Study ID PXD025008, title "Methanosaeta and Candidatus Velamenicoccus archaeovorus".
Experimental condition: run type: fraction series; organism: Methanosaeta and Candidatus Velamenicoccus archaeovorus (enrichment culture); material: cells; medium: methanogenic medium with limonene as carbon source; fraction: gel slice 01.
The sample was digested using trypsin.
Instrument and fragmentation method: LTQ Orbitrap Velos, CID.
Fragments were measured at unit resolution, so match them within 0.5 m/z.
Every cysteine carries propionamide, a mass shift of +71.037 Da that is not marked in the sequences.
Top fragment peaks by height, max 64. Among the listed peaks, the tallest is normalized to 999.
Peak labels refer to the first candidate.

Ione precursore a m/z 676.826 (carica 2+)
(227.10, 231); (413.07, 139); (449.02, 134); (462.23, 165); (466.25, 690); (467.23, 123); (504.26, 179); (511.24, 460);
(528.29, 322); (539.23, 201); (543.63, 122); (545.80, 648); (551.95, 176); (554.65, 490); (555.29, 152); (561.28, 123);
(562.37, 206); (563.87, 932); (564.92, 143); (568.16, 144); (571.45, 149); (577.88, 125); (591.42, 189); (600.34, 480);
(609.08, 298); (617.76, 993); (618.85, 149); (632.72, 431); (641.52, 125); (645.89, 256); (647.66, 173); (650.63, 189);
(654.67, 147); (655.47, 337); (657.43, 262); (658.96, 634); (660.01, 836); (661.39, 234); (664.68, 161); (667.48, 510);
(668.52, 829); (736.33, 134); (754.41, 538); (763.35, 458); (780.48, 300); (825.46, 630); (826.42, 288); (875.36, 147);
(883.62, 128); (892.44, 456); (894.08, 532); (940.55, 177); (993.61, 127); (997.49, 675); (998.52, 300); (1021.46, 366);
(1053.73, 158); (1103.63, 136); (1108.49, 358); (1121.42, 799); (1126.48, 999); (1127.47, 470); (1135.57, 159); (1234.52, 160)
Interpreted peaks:
227.10: b2
466.25: y3
467.23: y3 13C
528.29: b5
563.87: y9(2+)
657.43: b6-H2O
754.41: b7-H2O
825.46: y6
826.42: y6 13C
940.55: y7
997.49: y8
998.52: y8 13C
1126.48: y9
1127.47: y9 13C
Sequences that fit:
* LIEGDFPDYQR (secure)
Mods: none
Formula: C61H89N15O20
Theoretical neutral mass: 1351.6408 Da
Bond coverage: 5 of 10
Neutral mass: 1351.637 Da
Stretches of unproven order: F6-D8, Y9-R11